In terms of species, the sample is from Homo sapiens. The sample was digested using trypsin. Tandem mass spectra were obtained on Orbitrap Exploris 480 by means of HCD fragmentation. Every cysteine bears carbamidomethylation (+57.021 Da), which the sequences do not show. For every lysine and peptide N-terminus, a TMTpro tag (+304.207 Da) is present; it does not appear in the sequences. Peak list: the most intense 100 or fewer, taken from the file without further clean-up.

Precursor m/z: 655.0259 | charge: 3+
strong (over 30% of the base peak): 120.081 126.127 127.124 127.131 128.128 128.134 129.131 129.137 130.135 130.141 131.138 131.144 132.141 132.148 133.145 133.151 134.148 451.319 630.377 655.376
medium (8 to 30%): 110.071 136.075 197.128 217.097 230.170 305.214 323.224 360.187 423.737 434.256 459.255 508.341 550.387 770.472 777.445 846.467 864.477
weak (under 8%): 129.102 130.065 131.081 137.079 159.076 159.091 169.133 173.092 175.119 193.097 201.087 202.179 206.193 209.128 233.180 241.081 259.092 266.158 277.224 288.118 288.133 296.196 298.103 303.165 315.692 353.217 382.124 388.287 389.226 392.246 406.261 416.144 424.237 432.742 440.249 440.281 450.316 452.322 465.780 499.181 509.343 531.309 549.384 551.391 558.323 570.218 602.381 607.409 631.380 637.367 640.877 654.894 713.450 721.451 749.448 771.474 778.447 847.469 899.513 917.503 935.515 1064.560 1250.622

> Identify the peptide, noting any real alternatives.
EPVFSAEEGYVK - 0.99

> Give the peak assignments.
120.081 immonium F | 126.127 reporter ion | 127.124 reporter ion | 127.131 reporter ion | 128.128 reporter ion | 128.134 reporter ion | 129.131 reporter ion | 129.137 reporter ion | 130.135 reporter ion | 130.141 reporter ion | 131.081 int. SA-CO | 131.138 reporter ion | 131.144 reporter ion | 132.141 reporter ion | 132.148 reporter ion | 133.145 reporter ion | 133.151 reporter ion | 134.148 reporter ion | 136.075 immonium Y | 137.079 immonium Y 13C | 159.076 int. SA | 169.133 int. PV-CO | 173.092 int. AE-CO | 197.128 int. PV | 201.087 int. AE | 241.081 int. EE-H2O | 259.092 int. EE | 288.118 int. SAE | 305.214 intact tag | 406.261 a1 | 434.256 b1 | 451.319 y1 | 452.322 y1 13C | 531.309 b2 | 550.387 y2 | 551.391 y2 13C | 602.381 a3 | 630.377 b3 | 631.380 b3 13C | 713.450 y3 | 749.448 a4 | 770.472 y4 | 771.474 y4 13C | 777.445 b4 | 778.447 b4 13C | 846.467 b5-H2O | 847.469 b5-H2O 13C | 864.477 b5 | 899.513 y5 | 917.503 b6-H2O | 935.515 b6 | 1064.560 b7 | 1250.622 b9